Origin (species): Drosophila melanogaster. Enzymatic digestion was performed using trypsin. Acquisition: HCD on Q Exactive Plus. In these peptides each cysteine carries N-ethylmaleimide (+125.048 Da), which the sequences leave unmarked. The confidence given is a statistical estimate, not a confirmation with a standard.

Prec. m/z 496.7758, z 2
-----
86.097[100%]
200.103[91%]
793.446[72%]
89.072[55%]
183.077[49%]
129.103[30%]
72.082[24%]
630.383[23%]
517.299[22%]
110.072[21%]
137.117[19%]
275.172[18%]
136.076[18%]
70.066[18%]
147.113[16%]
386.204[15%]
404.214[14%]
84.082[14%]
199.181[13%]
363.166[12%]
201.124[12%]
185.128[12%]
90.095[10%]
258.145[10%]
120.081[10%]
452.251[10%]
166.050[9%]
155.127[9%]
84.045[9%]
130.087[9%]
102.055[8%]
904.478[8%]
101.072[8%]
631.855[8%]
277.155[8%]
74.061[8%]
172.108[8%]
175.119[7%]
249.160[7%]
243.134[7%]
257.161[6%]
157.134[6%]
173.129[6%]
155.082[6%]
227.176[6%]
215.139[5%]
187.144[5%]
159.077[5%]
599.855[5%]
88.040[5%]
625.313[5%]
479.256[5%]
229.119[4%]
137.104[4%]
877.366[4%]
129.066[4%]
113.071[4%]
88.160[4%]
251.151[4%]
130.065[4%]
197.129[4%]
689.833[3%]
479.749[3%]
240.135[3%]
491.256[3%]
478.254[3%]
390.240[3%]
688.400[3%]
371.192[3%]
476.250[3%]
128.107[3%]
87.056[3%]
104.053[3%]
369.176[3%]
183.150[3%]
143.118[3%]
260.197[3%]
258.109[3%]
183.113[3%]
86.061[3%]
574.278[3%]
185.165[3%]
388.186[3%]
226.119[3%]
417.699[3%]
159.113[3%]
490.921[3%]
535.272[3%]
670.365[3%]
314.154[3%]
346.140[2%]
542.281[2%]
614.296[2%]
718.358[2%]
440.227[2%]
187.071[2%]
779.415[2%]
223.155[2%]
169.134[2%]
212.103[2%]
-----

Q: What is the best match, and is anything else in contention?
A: AQYLIEQK (prob. 0.99)

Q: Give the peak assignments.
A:
- imm(E-H2O), 84.045
- imm(K-NH3), 84.082
- imm(L/I), 86.097
- imm(Q), 101.072
- imm(E), 102.055
- y(1)-H2O, 129.103
- y(1)-NH3, 130.087
- imm(Y), 136.076
- y(1), 147.113
- a(2), 172.108
- b(2)-NH3, 183.077
- LI-CO internal, 199.181
- b(2), 200.103
- IE-CO internal, 215.139
- LI internal, 227.176
- IE internal, 243.134
- YL-CO internal, 249.160
- y(2)-H2O, 257.161
- EQ internal, 258.109
- y(2)-NH3, 258.145
- y(2), 275.172
- YL internal, 277.155
- b(3)-NH3, 346.140
- b(3), 363.166
- IEQ internal, 371.192
- y(3)-H2O, 386.204
- YLI internal, 390.240
- y(3), 404.214
- y(7)-H2O++, 452.251
- b(4), 476.250
- y(4), 517.299
- y(5), 630.383
- y(6), 793.446
- y(7)-NH3, 904.478